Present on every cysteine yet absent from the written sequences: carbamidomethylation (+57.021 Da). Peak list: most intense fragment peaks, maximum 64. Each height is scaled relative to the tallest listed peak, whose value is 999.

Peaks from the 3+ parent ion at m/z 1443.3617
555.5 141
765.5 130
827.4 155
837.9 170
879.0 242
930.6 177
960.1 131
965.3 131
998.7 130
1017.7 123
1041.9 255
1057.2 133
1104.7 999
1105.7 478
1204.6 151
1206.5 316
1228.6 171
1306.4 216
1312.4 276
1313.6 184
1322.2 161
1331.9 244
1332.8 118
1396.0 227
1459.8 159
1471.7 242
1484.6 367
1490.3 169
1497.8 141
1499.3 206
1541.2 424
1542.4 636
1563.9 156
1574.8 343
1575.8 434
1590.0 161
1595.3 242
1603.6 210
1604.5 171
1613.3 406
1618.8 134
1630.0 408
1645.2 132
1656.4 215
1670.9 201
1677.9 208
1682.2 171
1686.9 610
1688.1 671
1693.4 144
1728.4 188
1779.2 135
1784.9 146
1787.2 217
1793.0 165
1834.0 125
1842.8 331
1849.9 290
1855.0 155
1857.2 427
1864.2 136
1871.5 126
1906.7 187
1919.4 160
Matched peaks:
mz,ion
930.6,y(8)
1017.7,y(9) +S
1104.7,y(10) +S
1331.9,y(12) +QV
1459.8,y(13) +Q
1574.8,y(14) +D
1787.2,y(16) +VL
1842.8,y(33)++
1206.5,b(22)++
1499.3,b(27)++
1656.4,b(30)++ +QVS
1728.4,b(32)++ +SG
1670.9,y(15)-NH3
1312.4,b(24)-H2O++
1105.7,y(10) M+1
1332.8,y(12) M+1
Possible identities: {"SCILNGTVLLDMHANTIEEIADMVLDQQVSSGQLNEDVR": "45%", "SCILNGTVLLDMHANTLEEIADMVLDQQVSSGQLNEDVR": "45%"}
I/L variants: identical fragment masses.

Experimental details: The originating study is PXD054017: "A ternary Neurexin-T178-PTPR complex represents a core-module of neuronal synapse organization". Species listed for the study: Mus musculus and Rattus norvegicus. Recorded for this sample: material: brain membrane fraction; treatment: affinity purification with anti-TAFA2; method: Orbitrap Elite, CID top10. Enzyme: trypsin. Fragmentation type: CID. Fragments were measured at unit resolution, so match them within 0.5 m/z.